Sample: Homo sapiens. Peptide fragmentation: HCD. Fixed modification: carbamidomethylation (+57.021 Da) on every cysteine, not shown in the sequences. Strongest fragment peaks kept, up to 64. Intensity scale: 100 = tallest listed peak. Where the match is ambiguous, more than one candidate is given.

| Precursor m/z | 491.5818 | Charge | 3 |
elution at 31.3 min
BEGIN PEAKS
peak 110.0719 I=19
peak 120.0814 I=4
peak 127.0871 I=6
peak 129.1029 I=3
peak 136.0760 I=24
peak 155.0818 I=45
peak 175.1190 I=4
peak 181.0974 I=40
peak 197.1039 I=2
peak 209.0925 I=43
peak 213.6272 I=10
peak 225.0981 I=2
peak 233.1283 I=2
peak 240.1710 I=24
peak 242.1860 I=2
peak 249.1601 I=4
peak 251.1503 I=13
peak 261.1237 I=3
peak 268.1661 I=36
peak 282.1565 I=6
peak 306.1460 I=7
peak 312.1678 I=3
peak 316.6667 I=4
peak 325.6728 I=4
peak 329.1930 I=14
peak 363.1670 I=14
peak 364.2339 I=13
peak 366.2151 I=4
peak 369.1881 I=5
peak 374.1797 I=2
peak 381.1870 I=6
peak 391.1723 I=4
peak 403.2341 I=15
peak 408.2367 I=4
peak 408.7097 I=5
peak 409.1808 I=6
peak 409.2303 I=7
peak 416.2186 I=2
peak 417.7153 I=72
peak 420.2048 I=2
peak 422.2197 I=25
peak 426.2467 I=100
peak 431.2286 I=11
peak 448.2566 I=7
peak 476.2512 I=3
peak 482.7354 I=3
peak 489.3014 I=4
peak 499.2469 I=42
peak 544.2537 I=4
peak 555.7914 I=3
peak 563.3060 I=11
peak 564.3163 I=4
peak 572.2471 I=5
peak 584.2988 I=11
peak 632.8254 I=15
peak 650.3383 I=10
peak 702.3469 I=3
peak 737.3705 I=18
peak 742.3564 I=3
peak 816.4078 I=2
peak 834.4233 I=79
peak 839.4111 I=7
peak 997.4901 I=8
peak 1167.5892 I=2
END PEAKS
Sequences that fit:
1) [Gln->pyro-Glu]-QPPGLYPSSHPPGR (confidence 99%)
Chemical formula: C67H97N19O19; Calculated monoisotopic mass: 1471.7208 Da; Mass error: +1.9 ppm; Share of listed intensity explained: 84%; Protein match: Voltage-dependent L-type calcium channel subunit beta-1 (CACNB1, Q02641); Residues: 474-487; Organism: Homo sapiens; Stretches of unproven order: Q1-P2, P12-G13
Labelled peaks:
BEGIN PEAKS
peak 110.0719 I=19 imm H
peak 120.0814 I=4 ?
peak 127.0871 I=6 int(PG-CO)
peak 129.1029 I=3 ?
peak 136.0760 I=24 imm Y
peak 155.0818 I=45 int(PG)
peak 175.1190 I=4 y1
peak 181.0974 I=40 a2
peak 197.1039 I=2 int(SH-CO)
peak 209.0925 I=43 b2
peak 213.6272 I=10 y4^2
peak 225.0981 I=2 int(SH)
peak 233.1283 I=2 int(YP-CO)
peak 240.1710 I=24 ?
peak 242.1860 I=2 ?
peak 249.1601 I=4 ?
peak 251.1503 I=13 ?
peak 261.1237 I=3 int(YP)
peak 268.1661 I=36 int(PGL)
peak 282.1565 I=6 y5^2
peak 306.1460 I=7 b3
peak 312.1678 I=3 y3-NH3
peak 316.6667 I=4 y6-H2O^2
peak 325.6728 I=4 y6^2
peak 329.1930 I=14 y3
peak 363.1670 I=14 b4
peak 364.2339 I=13 ?
peak 366.2151 I=4 ?
peak 369.1881 I=5 y7^2
peak 374.1797 I=2 ?
peak 381.1870 I=6 ?
peak 391.1723 I=4 ?
peak 403.2341 I=15 ?
peak 408.2367 I=4 y4-H2O
peak 408.7097 I=5 y8-H2O^2
peak 409.1808 I=6 int(PSSH)
peak 409.2303 I=7 ?
peak 416.2186 I=2 ?
peak 417.7153 I=72 y8^2
peak 420.2048 I=2 ?
peak 422.2197 I=25 y12^3
peak 426.2467 I=100 y4
peak 431.2286 I=11 int(PGLY)
peak 448.2566 I=7 a5
peak 476.2512 I=3 b5
peak 482.7354 I=3 ?
peak 489.3014 I=4 ?
peak 499.2469 I=42 y9^2
peak 544.2537 I=4 ?
peak 555.7914 I=3 y10^2
peak 563.3060 I=11 y5
peak 564.3163 I=4 ?
peak 572.2471 I=5 ?
peak 584.2988 I=11 y11^2
peak 632.8254 I=15 y12^2
peak 650.3383 I=10 y6
peak 702.3469 I=3 ?
peak 737.3705 I=18 y7
peak 742.3564 I=3 ?
peak 816.4078 I=2 y8-H2O
peak 834.4233 I=79 y8
peak 839.4111 I=7 ?
peak 997.4901 I=8 y9
peak 1167.5892 I=2 y11
END PEAKS